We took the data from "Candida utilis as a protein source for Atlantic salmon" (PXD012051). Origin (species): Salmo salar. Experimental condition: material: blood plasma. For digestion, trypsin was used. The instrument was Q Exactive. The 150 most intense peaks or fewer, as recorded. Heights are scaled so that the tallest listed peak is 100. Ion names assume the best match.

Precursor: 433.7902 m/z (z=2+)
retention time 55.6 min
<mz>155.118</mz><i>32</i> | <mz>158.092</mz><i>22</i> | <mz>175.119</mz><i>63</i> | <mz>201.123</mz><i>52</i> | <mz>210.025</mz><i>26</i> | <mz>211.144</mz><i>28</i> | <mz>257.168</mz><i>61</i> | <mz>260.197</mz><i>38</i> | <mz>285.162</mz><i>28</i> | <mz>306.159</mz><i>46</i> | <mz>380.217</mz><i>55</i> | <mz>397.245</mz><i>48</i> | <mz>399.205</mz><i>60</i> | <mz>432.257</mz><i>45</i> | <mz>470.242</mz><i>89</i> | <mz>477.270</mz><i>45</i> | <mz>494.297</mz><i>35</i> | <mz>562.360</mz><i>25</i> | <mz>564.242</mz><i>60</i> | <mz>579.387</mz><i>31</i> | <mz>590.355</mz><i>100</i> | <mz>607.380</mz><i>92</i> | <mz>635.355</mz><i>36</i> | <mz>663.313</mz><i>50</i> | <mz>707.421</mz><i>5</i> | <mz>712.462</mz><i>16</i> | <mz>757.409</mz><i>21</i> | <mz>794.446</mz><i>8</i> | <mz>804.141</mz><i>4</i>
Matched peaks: y2 +IK = 260.20, y6 = 712.46, b1 +[+26.0157]-K = 155.12, b3 +LE = 397.25, b4 +P = 494.30, b5 +L = 607.38, b3-NH3 = 380.22, b4-NH3 = 477.27, b5-NH3 = 590.36, a5 = 579.39
Call: [+26.0157]-KLEPLIK 0.85 or other 0.15
Precursor mass error: +2.5 ppm
Share of listed intensity explained: 40%
Bonds covered: 4 of 6
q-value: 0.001
Precursor neutral mass: 865.566 Da
Stretches of unproven order: L2-E3, I6-K7